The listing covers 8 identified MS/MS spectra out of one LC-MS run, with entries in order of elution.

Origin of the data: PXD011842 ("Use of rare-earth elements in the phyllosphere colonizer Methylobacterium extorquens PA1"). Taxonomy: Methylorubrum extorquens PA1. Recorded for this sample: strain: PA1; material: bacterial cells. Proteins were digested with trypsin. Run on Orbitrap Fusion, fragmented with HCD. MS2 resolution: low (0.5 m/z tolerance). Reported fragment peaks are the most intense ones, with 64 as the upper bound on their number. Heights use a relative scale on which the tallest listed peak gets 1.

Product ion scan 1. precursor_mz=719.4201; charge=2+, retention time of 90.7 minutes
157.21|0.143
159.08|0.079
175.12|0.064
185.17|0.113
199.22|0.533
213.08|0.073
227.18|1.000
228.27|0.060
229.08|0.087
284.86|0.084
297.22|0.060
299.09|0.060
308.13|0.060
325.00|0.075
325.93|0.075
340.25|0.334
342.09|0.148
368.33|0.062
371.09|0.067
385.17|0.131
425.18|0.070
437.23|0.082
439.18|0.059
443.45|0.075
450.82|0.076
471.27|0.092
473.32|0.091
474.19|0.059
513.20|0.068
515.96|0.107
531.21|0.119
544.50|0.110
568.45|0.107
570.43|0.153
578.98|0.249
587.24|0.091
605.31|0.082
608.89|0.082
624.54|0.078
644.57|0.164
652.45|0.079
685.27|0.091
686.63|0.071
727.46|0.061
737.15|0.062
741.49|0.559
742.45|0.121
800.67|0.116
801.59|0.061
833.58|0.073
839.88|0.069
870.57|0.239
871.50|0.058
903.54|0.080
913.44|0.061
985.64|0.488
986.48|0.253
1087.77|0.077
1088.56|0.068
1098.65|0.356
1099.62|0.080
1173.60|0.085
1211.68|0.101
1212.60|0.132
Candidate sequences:
1. LLLLDEPLGALDR (very high)
Mods: none
Formula: C65H112N16O20
Calculated monoisotopic mass: 1436.8239 Da
Precursor neutral mass: 1436.826 Da
Peaks accounted for:
157.21|0.143 y1-H2O
159.08|0.079 none
175.12|0.064 y1
185.17|0.113 none
199.22|0.533 a2
213.08|0.073 none
227.18|1.000 b2
228.27|0.060 none
229.08|0.087 none
284.86|0.084 none
297.22|0.060 none
299.09|0.060 none
308.13|0.060 none
325.00|0.075 none
325.93|0.075 none
340.25|0.334 b3
342.09|0.148 none
368.33|0.062 none
371.09|0.067 none
385.17|0.131 y3-H2O
425.18|0.070 none
437.23|0.082 none
439.18|0.059 none
443.45|0.075 none
450.82|0.076 none
471.27|0.092 none
473.32|0.091 none
474.19|0.059 none
513.20|0.068 y5-H2O
515.96|0.107 none
531.21|0.119 y5
544.50|0.110 none
568.45|0.107 b5
570.43|0.153 none
578.98|0.249 none
587.24|0.091 none
605.31|0.082 none
608.89|0.082 none
624.54|0.078 none
644.57|0.164 y6
652.45|0.079 none
685.27|0.091 none
686.63|0.071 none
727.46|0.061 none
737.15|0.062 none
741.49|0.559 y7
742.45|0.121 y7 isotope
800.67|0.116 none
801.59|0.061 none
833.58|0.073 none
839.88|0.069 none
870.57|0.239 y8
871.50|0.058 y8 isotope
903.54|0.080 none
913.44|0.061 none
985.64|0.488 y9
986.48|0.253 y9 isotope
1087.77|0.077 none
1088.56|0.068 none
1098.65|0.356 y10
1099.62|0.080 y10 isotope
1173.60|0.085 none
1211.68|0.101 y11
1212.60|0.132 none

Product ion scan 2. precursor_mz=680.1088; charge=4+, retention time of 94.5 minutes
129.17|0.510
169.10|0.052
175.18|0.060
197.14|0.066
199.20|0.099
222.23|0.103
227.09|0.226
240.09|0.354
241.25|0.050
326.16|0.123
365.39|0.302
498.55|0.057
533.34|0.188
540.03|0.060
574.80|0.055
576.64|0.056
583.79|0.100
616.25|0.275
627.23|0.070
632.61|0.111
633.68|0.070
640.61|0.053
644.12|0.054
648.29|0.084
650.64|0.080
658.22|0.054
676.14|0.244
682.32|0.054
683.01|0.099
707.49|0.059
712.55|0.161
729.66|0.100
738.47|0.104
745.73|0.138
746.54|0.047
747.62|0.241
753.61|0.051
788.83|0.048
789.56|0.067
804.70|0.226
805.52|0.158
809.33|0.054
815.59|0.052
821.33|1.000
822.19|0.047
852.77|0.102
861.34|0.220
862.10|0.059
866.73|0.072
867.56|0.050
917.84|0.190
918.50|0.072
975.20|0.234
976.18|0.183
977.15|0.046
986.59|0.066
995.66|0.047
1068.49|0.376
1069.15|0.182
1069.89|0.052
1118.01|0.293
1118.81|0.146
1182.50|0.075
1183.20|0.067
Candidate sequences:
1. EKPEVWDILDEVIREHPVMLNR (very high)
Mods: none
Formula: C121H193N33O36S
Calculated monoisotopic mass: 2716.4007 Da
Species: Methylorubrum extorquens
Precursor neutral mass: 2716.406 Da
Peaks accounted for:
129.17|0.510 none
169.10|0.052 none
175.18|0.060 y1
197.14|0.066 none
199.20|0.099 none
222.23|0.103 none
227.09|0.226 none
240.09|0.354 b2-H2O
241.25|0.050 none
326.16|0.123 none
365.39|0.302 y6(2+)
498.55|0.057 none
533.34|0.188 y4
540.03|0.060 none
574.80|0.055 none
576.64|0.056 none
583.79|0.100 none
616.25|0.275 none
627.23|0.070 none
632.61|0.111 none
633.68|0.070 none
640.61|0.053 none
644.12|0.054 none
648.29|0.084 none
650.64|0.080 none
658.22|0.054 none
676.14|0.244 none
682.32|0.054 y11(2+)
683.01|0.099 none
707.49|0.059 none
712.55|0.161 y17(3+) or y6-NH3
729.66|0.100 none
738.47|0.104 none
745.73|0.138 y18(3+)
746.54|0.047 none
747.62|0.241 none
753.61|0.051 none
788.83|0.048 none
789.56|0.067 none
804.70|0.226 y13(2+)
805.52|0.158 none
809.33|0.054 none
815.59|0.052 none
821.33|1.000 none
822.19|0.047 none
852.77|0.102 none
861.34|0.220 y14(2+)
862.10|0.059 none
866.73|0.072 none
867.56|0.050 none
917.84|0.190 y15(2+) or b15-H2O(2+)
918.50|0.072 none
975.20|0.234 y16(2+)
976.18|0.183 none
977.15|0.046 none
986.59|0.066 none
995.66|0.047 y8
1068.49|0.376 y17(2+)
1069.15|0.182 none
1069.89|0.052 none
1118.01|0.293 y18(2+)
1118.81|0.146 none
1182.50|0.075 none
1183.20|0.067 none

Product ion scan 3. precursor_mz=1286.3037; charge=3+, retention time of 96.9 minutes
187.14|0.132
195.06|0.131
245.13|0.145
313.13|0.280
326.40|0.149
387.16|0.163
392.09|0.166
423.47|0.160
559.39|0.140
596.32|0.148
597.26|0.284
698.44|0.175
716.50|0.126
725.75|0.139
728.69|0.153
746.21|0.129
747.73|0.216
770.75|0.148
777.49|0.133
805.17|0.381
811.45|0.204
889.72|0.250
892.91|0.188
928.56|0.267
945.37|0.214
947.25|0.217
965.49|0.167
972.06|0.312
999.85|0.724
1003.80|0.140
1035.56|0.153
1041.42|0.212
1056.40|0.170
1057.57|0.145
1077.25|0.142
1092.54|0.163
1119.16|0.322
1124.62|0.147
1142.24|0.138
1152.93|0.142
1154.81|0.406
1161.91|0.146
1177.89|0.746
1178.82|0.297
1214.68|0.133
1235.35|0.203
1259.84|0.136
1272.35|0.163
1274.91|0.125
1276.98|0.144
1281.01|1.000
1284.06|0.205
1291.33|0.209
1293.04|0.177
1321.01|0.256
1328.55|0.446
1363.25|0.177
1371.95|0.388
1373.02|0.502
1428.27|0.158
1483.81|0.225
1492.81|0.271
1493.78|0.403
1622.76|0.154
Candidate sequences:
1. QALGEDFIQLSGEDATALGFNAHGGVGC(+57.02)ISVVSNVAPR (high)
Mods: carbamidomethylation on C28
Formula: C166H262N48O56S
Calculated monoisotopic mass: 3855.8850 Da
Species: Methylorubrum extorquens
Precursor neutral mass: 3855.889 Da
Peaks accounted for:
187.14|0.132 none
195.06|0.131 none
245.13|0.145 none
313.13|0.280 b3
326.40|0.149 none
387.16|0.163 none
392.09|0.166 none
423.47|0.160 none
559.39|0.140 none
596.32|0.148 b6-H2O
597.26|0.284 b6-NH3
698.44|0.175 none
716.50|0.126 none
725.75|0.139 none
728.69|0.153 none
746.21|0.129 none
747.73|0.216 none
770.75|0.148 none
777.49|0.133 none
805.17|0.381 y16(2+)
811.45|0.204 none
889.72|0.250 none
892.91|0.188 none
928.56|0.267 y9
945.37|0.214 none
947.25|0.217 none
965.49|0.167 none
972.06|0.312 none
999.85|0.724 y20(2+)
1003.80|0.140 none
1035.56|0.153 none
1041.42|0.212 y10
1056.40|0.170 y21(2+)
1057.57|0.145 none
1077.25|0.142 none
1092.54|0.163 none
1119.16|0.322 none
1124.62|0.147 none
1142.24|0.138 y23(2+)
1152.93|0.142 none
1154.81|0.406 none
1161.91|0.146 none
1177.89|0.746 y24(2+)
1178.82|0.297 none
1214.68|0.133 none
1235.35|0.203 y25(2+)
1259.84|0.136 none
1272.35|0.163 none
1274.91|0.125 none
1276.98|0.144 none
1281.01|1.000 none
1284.06|0.205 none
1291.33|0.209 none
1293.04|0.177 none
1321.01|0.256 none
1328.55|0.446 b27(2+) or y27(2+)
1363.25|0.177 none
1371.95|0.388 y28(2+)
1373.02|0.502 none
1428.27|0.158 y29(2+)
1483.81|0.225 none
1492.81|0.271 none
1493.78|0.403 none
1622.76|0.154 y32(2+)

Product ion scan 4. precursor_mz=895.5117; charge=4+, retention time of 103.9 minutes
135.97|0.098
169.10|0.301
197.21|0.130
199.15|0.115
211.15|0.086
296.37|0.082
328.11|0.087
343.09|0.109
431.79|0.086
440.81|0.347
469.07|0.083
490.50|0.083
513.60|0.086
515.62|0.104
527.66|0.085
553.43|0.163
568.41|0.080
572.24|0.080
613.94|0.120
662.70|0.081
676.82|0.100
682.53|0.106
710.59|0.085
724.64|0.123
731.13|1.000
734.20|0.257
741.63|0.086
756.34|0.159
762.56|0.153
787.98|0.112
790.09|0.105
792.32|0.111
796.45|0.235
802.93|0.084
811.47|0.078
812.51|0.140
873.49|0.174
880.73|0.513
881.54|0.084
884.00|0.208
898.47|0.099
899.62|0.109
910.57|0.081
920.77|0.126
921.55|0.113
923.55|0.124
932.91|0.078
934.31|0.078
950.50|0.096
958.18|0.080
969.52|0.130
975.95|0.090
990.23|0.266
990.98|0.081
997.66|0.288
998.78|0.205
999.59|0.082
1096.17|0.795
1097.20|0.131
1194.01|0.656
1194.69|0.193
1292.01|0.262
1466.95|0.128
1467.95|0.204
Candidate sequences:
1. RLVALEESVPVPVPLDELGVPQPDPQKLVGFLK (high)
Mods: none
Formula: C166H272N40O47
Calculated monoisotopic mass: 3578.0124 Da
Species: Methylorubrum extorquens
Precursor neutral mass: 3578.018 Da
Peaks accounted for:
135.97|0.098 b2(2+)
169.10|0.301 none
197.21|0.130 none
199.15|0.115 none
211.15|0.086 none
296.37|0.082 none
328.11|0.087 none
343.09|0.109 none
431.79|0.086 none
440.81|0.347 none
469.07|0.083 none
490.50|0.083 none
513.60|0.086 none
515.62|0.104 y9(2+)
527.66|0.085 none
553.43|0.163 b5
568.41|0.080 none
572.24|0.080 none
613.94|0.120 none
662.70|0.081 none
676.82|0.100 none
682.53|0.106 b6
710.59|0.085 none
724.64|0.123 none
731.13|1.000 y20(3+)
734.20|0.257 y13(2+)
741.63|0.086 none
756.34|0.159 none
762.56|0.153 none
787.98|0.112 none
790.09|0.105 none
792.32|0.111 none
796.45|0.235 y22(3+)
802.93|0.084 none
811.47|0.078 b7
812.51|0.140 none
873.49|0.174 none
880.73|0.513 b8-H2O
881.54|0.084 b8-H2O isotope
884.00|0.208 none
898.47|0.099 b8
899.62|0.109 none
910.57|0.081 none
920.77|0.126 none
921.55|0.113 none
923.55|0.124 none
932.91|0.078 none
934.31|0.078 none
950.50|0.096 none
958.18|0.080 none
969.52|0.130 none
975.95|0.090 none
990.23|0.266 none
990.98|0.081 none
997.66|0.288 b9
998.78|0.205 b9 isotope
999.59|0.082 none
1096.17|0.795 none
1097.20|0.131 none
1194.01|0.656 y22(2+)
1194.69|0.193 none
1292.01|0.262 y24(2+)
1466.95|0.128 y13
1467.95|0.204 none

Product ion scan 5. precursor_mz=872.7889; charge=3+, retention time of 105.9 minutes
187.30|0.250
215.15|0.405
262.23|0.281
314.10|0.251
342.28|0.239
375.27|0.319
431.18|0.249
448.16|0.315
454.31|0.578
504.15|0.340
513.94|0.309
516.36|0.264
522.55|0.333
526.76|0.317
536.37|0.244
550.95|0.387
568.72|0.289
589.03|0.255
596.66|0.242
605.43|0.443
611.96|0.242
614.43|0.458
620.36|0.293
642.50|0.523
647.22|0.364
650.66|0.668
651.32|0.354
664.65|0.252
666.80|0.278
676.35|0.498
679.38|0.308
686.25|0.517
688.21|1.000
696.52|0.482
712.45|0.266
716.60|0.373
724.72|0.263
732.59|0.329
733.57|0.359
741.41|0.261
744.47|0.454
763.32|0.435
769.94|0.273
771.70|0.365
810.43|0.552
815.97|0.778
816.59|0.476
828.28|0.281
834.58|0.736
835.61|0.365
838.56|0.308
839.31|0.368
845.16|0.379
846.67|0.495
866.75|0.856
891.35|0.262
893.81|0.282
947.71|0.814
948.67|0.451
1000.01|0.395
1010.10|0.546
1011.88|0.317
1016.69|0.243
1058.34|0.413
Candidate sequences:
1. TIASVAGAAEETGAAAAQVLASATELSR (high)
Mods: none
Formula: C109H186N32O42
Calculated monoisotopic mass: 2615.3402 Da
Precursor neutral mass: 2615.345 Da
Peaks accounted for:
187.30|0.250 a2 or b4(2+)
215.15|0.405 b2
262.23|0.281 y2
314.10|0.251 none
342.28|0.239 none
375.27|0.319 y3
431.18|0.249 none
448.16|0.315 none
454.31|0.578 none
504.15|0.340 y4
513.94|0.309 none
516.36|0.264 none
522.55|0.333 none
526.76|0.317 none
536.37|0.244 none
550.95|0.387 none
568.72|0.289 none
589.03|0.255 none
596.66|0.242 none
605.43|0.443 y5
611.96|0.242 none
614.43|0.458 none
620.36|0.293 none
642.50|0.523 none
647.22|0.364 none
650.66|0.668 none
651.32|0.354 b15(2+)
664.65|0.252 none
666.80|0.278 none
676.35|0.498 y6
679.38|0.308 none
686.25|0.517 b16(2+)
688.21|1.000 none
696.52|0.482 none
712.45|0.266 none
716.60|0.373 none
724.72|0.263 none
732.59|0.329 none
733.57|0.359 none
741.41|0.261 none
744.47|0.454 none
763.32|0.435 y7
769.94|0.273 none
771.70|0.365 none
810.43|0.552 none
815.97|0.778 none
816.59|0.476 none
828.28|0.281 none
834.58|0.736 y8
835.61|0.365 none
838.56|0.308 none
839.31|0.368 none
845.16|0.379 none
846.67|0.495 none
866.75|0.856 precursor-H2O(3+)
891.35|0.262 none
893.81|0.282 none
947.71|0.814 y9
948.67|0.451 y9 isotope
1000.01|0.395 none
1010.10|0.546 none
1011.88|0.317 none
1016.69|0.243 none
1058.34|0.413 none

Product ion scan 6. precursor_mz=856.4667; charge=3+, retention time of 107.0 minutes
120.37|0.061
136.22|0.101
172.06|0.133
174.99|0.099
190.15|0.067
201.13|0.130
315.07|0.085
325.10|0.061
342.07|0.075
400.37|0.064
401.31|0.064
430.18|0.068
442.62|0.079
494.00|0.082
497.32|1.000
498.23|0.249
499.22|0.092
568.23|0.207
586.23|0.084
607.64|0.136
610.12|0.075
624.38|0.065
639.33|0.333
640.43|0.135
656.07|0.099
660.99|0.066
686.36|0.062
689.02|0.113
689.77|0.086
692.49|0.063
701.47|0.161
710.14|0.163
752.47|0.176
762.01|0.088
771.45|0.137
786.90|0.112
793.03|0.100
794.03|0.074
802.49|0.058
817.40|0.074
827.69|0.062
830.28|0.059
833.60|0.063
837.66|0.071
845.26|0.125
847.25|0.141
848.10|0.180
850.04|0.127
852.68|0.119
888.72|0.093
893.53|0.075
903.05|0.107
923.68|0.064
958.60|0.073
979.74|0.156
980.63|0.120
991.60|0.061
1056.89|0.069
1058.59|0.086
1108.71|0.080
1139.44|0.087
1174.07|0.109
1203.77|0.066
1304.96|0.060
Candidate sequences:
1. DKALASYGLDAAAEVLGGILAAPPQR (high)
Mods: none
Formula: C114H187N31O36
Calculated monoisotopic mass: 2566.3755 Da
Precursor neutral mass: 2566.378 Da
Peaks accounted for:
120.37|0.061 none
136.22|0.101 immonium Y
172.06|0.133 none
174.99|0.099 none
190.15|0.067 none
201.13|0.130 none
315.07|0.085 b3
325.10|0.061 none
342.07|0.075 none
400.37|0.064 none
401.31|0.064 none
430.18|0.068 none
442.62|0.079 none
494.00|0.082 none
497.32|1.000 y4
498.23|0.249 y4 isotope
499.22|0.092 none
568.23|0.207 y5 or b6-H2O
586.23|0.084 b6
607.64|0.136 none
610.12|0.075 none
624.38|0.065 b13(2+)
639.33|0.333 y6
640.43|0.135 y6 isotope
656.07|0.099 none
660.99|0.066 y13(2+)
686.36|0.062 none
689.02|0.113 b14(2+)
689.77|0.086 none
692.49|0.063 none
701.47|0.161 none
710.14|0.163 none
752.47|0.176 y7
762.01|0.088 none
771.45|0.137 none
786.90|0.112 none
793.03|0.100 none
794.03|0.074 none
802.49|0.058 none
817.40|0.074 none
827.69|0.062 none
830.28|0.059 none
833.60|0.063 none
837.66|0.071 none
845.26|0.125 none
847.25|0.141 none
848.10|0.180 none
850.04|0.127 none
852.68|0.119 none
888.72|0.093 none
893.53|0.075 none
903.05|0.107 none
923.68|0.064 none
958.60|0.073 none
979.74|0.156 none
980.63|0.120 none
991.60|0.061 none
1056.89|0.069 none
1058.59|0.086 none
1108.71|0.080 none
1139.44|0.087 none
1174.07|0.109 none
1203.77|0.066 none
1304.96|0.060 none

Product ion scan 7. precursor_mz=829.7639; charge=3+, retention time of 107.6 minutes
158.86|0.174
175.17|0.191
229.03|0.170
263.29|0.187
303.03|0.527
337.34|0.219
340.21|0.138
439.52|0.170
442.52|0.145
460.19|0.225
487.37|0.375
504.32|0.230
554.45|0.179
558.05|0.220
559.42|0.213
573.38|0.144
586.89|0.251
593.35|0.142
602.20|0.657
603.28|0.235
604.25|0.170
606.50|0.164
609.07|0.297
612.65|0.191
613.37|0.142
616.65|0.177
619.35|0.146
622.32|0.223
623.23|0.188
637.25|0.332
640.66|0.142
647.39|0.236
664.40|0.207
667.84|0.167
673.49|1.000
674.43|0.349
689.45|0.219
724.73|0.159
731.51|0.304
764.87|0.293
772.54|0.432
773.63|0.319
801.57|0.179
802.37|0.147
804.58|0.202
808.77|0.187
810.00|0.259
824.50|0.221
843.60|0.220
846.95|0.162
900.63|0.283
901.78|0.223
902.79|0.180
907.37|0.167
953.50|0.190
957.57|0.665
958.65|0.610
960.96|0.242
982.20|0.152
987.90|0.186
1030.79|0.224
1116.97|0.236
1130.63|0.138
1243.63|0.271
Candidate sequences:
1. GSAPTLIFDEIDTGLGGAVADAIGAR (high)
Mods: none
Formula: C108H175N29O38
Calculated monoisotopic mass: 2486.2653 Da
Species: Methylorubrum extorquens
Precursor neutral mass: 2486.270 Da
Peaks accounted for:
158.86|0.174 none
175.17|0.191 y1
229.03|0.170 none
263.29|0.187 none
303.03|0.527 y3
337.34|0.219 y7(2+)
340.21|0.138 none
439.52|0.170 none
442.52|0.145 none
460.19|0.225 none
487.37|0.375 y5
504.32|0.230 none
554.45|0.179 none
558.05|0.220 none
559.42|0.213 none
573.38|0.144 none
586.89|0.251 none
593.35|0.142 none
602.20|0.657 y6
603.28|0.235 y6 isotope
604.25|0.170 none
606.50|0.164 none
609.07|0.297 none
612.65|0.191 none
613.37|0.142 none
616.65|0.177 none
619.35|0.146 none
622.32|0.223 b7-H2O
623.23|0.188 none
637.25|0.332 none
640.66|0.142 none
647.39|0.236 none
664.40|0.207 none
667.84|0.167 none
673.49|1.000 y7
674.43|0.349 y7 isotope
689.45|0.219 none
724.73|0.159 none
731.51|0.304 none
764.87|0.293 none
772.54|0.432 y8
773.63|0.319 none
801.57|0.179 none
802.37|0.147 none
804.58|0.202 none
808.77|0.187 none
810.00|0.259 none
824.50|0.221 none
843.60|0.220 y9
846.95|0.162 none
900.63|0.283 y10
901.78|0.223 none
902.79|0.180 none
907.37|0.167 none
953.50|0.190 none
957.57|0.665 y11
958.65|0.610 none
960.96|0.242 none
982.20|0.152 none
987.90|0.186 none
1030.79|0.224 none
1116.97|0.236 none
1130.63|0.138 none
1243.63|0.271 none

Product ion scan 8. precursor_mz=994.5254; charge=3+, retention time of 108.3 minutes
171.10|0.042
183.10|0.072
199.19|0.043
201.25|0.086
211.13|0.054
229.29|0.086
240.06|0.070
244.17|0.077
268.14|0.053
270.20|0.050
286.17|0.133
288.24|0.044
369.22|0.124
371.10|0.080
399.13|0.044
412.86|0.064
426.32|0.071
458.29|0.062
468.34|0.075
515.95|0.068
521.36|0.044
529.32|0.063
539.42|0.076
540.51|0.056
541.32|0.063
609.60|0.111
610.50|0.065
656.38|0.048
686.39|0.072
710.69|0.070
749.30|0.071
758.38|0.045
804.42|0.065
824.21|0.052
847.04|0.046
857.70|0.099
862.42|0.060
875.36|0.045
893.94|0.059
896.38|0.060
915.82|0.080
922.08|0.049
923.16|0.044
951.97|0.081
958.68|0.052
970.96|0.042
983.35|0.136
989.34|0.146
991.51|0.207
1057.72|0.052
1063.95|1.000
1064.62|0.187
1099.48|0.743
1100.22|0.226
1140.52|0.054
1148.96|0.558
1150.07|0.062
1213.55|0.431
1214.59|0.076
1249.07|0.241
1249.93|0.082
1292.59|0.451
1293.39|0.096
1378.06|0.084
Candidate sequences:
1. EVGLSAEVAPSVEAALAALSDTVFERPPR (high)
Mods: none
Formula: C131H213N35O44
Calculated monoisotopic mass: 2980.5506 Da
Species: Methylorubrum extorquens
Precursor neutral mass: 2980.554 Da
Peaks accounted for:
171.10|0.042 none
183.10|0.072 none
199.19|0.043 none
201.25|0.086 a2
211.13|0.054 b2-H2O
229.29|0.086 b2
240.06|0.070 none
244.17|0.077 none
268.14|0.053 b3-H2O
270.20|0.050 none
286.17|0.133 b3
288.24|0.044 none
369.22|0.124 y3
371.10|0.080 none
399.13|0.044 b4
412.86|0.064 none
426.32|0.071 none
458.29|0.062 a5
468.34|0.075 b5-H2O
515.95|0.068 none
521.36|0.044 none
529.32|0.063 none
539.42|0.076 b6-H2O
540.51|0.056 none
541.32|0.063 none
609.60|0.111 none
610.50|0.065 none
656.38|0.048 none
686.39|0.072 b7
710.69|0.070 none
749.30|0.071 none
758.38|0.045 none
804.42|0.065 none
824.21|0.052 none
847.04|0.046 none
857.70|0.099 y16(2+)
862.42|0.060 none
875.36|0.045 none
893.94|0.059 none
896.38|0.060 none
915.82|0.080 none
922.08|0.049 y17(2+)
923.16|0.044 none
951.97|0.081 y28(3+)
958.68|0.052 none
970.96|0.042 none
983.35|0.136 none
989.34|0.146 none
991.51|0.207 none
1057.72|0.052 none
1063.95|1.000 y20(2+)
1064.62|0.187 none
1099.48|0.743 y21(2+)
1100.22|0.226 none
1140.52|0.054 none
1148.96|0.558 y22(2+)
1150.07|0.062 none
1213.55|0.431 y23(2+)
1214.59|0.076 none
1249.07|0.241 y24(2+)
1249.93|0.082 none
1292.59|0.451 y25(2+)
1293.39|0.096 none
1378.06|0.084 none